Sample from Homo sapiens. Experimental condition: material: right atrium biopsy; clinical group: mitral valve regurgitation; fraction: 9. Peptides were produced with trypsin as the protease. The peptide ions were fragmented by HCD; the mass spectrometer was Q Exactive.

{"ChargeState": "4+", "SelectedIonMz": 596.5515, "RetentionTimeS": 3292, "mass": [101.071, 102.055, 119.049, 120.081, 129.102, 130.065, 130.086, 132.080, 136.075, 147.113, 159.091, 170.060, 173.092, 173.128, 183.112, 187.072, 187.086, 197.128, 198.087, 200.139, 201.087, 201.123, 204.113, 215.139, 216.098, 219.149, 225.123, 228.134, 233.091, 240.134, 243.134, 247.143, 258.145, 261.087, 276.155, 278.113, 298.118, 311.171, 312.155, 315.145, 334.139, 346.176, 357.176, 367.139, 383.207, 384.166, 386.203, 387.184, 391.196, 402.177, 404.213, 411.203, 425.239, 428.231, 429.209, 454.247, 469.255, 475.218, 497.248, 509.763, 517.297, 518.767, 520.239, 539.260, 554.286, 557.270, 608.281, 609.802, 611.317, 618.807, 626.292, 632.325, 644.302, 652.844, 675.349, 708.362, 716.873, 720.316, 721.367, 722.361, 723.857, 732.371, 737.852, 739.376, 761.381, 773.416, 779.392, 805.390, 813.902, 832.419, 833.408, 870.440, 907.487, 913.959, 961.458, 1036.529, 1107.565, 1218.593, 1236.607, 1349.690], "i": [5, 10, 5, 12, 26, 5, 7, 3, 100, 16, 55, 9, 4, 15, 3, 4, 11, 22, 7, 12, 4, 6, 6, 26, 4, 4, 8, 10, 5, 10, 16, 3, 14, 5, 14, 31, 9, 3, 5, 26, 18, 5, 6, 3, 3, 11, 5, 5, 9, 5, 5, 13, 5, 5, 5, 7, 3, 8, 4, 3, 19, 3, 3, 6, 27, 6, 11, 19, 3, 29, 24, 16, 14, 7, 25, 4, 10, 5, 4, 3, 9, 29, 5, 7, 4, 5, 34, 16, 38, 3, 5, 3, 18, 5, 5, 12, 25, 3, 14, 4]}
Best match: ELWQSIYNLEAEKFDLQEK - very strong, 99%
Chemical formula: C109H163N25O35
Monoisotopic mass: 2382.1743 Da
Bonds covered: 17 of 18
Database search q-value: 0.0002
Protein match: Troponin T, cardiac muscle (TNNT2, P45379)
Position in protein: 245-263
Species: Homo sapiens
Matched peaks: Imm-Q (101.071); a1 (102.055); Imm-F (120.081); y1-H2O (129.102); y1-NH3 (130.086); Imm-Y (136.075); y1 (147.113); Imm-W (159.091); internal-EA-CO (173.092); internal-SI-CO (173.128); internal-SI-H2O (183.112); internal-QS-H2O (198.087); internal-NL-CO (200.139); internal-EA (201.087); internal-SI (201.123); a2 (215.139); internal-QS (216.098); b2-H2O (225.123); internal-NL (228.134); b2 (243.134); y2-H2O (258.145); y2 (276.155); internal-YN (278.113); internal-WQ (315.145); internal-NLE (357.176); internal-WQS-H2O (384.166); y3-H2O (386.203); y3-NH3 (387.184); internal-IYN (391.196); internal-WQS (402.177); y3 (404.213); b3-H2O (411.203); internal-LWQ (428.231); b3 (429.209); y7^2 (454.247); y8-H2O^2 (509.763); y4 (517.297); y8^2 (518.767); internal-YNLE (520.239); b4-H2O (539.260); y9^2 (554.286); b4 (557.270); y10-H2O^2 (609.802); y10^2 (618.807); b5-H2O (626.292); y5 (632.325); b5 (644.302); y11^2 (675.349); y12-NH3^2 (723.857); y12^2 (732.371); b6-H2O (739.376); y6-H2O (761.381); y6 (779.392); y13-NH3^2 (805.390); y13^2 (813.902); y14^2 (870.440); y7 (907.487); y15^2 (913.959); y8 (1036.529); y9 (1107.565); y10-H2O (1218.593); y10 (1236.607); y11 (1349.690)